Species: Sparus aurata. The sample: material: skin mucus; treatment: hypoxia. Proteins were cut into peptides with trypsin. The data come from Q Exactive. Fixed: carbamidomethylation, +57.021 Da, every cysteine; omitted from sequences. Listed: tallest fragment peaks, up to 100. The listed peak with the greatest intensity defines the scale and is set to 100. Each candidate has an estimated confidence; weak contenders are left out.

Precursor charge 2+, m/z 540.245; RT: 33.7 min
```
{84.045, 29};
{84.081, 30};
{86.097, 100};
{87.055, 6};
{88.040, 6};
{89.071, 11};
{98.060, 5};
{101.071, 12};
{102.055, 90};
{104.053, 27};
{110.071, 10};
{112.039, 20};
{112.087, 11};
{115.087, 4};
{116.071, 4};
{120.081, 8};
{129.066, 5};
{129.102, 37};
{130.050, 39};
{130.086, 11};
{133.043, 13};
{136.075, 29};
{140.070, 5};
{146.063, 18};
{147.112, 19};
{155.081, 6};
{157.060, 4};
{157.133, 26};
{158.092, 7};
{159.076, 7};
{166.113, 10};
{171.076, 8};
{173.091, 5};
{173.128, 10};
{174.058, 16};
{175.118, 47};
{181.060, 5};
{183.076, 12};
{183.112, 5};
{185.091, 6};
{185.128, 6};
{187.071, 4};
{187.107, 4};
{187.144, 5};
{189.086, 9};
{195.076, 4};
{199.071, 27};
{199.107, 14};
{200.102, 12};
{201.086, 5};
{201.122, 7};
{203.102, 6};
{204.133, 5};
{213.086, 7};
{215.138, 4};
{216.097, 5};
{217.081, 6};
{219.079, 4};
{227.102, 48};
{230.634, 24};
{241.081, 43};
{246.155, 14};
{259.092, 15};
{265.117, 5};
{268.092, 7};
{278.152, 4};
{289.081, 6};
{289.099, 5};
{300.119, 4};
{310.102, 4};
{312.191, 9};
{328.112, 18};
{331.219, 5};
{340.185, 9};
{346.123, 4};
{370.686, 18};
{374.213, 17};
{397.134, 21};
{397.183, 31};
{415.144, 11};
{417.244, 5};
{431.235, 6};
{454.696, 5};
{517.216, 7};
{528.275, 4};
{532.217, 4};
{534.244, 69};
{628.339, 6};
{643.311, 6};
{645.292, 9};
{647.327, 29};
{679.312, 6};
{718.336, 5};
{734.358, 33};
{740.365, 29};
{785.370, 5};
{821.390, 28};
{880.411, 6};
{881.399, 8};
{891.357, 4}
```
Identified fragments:
  175.12 y1 +R
  246.16 y2 +A
  374.21 y3 +Q
  534.24 y4 +C
  647.33 y5 +I
  734.36 y6 +S
  821.39 y7 +S
  130.05 b1 +(+42.01)-S
  259.09 b2 +E
  346.12 b3 +S
  158.09 y1-NH3
  517.22 y4-NH3
  241.08 b2-H2O
  328.11 b3-H2O
  415.14 b4-H2O
  102.06 a1
  84.05 E-H2O immonium
  86.10 L/I immonium
  101.07 Q immonium
  112.09 R-NH3 immonium
  133.04 C(cam) immonium
Assignment: (+42.01)-SESSICQAR, probability 0.99
Mods: acetylation on the N-terminus
Formula: C41H70N14O18S
Theoretical neutral mass: 1078.4713 Da
Bonds covered: 8 of 8
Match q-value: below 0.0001